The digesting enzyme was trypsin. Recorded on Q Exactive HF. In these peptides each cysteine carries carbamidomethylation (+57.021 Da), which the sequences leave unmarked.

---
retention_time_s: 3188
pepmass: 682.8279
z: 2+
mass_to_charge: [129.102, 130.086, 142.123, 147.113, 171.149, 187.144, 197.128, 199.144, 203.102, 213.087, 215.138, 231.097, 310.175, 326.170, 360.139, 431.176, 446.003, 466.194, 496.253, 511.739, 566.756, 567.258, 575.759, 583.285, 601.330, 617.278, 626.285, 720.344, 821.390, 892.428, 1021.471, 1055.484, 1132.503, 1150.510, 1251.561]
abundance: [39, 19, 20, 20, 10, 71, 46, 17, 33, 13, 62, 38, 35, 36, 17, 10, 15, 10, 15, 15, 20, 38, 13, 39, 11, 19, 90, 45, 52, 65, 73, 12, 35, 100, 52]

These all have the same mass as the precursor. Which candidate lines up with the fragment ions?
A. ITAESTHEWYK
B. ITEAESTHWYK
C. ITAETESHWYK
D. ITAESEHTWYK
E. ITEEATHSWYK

Which one? E, ITEEATHSWYK. Matched b and y ions per candidate: 9 for A, 11 for B, 10 for C, 9 for D and 14 for E.

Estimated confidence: 0.99
Fragment ions: 147.113 y1, 310.175 y2, 496.253 y3, 583.285 y4, 720.344 y5, 821.390 y6, 892.428 y7, 1021.471 y8, 1150.510 y9, 575.759 y9²⁺, 1251.561 y10, 626.285 y10²⁺, 215.138 b2, 1055.484 b9, 129.102 y1-H2O, 130.086 y1-NH3, 1132.503 y9-H2O, 566.756 y9-H2O²⁺, 617.278 y10-H2O²⁺, 197.128 b2-H2O, 326.170 b3-H2O, 187.144 a2, 203.102 int TE-CO, 213.087 int TE-H2O, 231.097 int TE, 360.139 int TEE, 431.176 int TEEA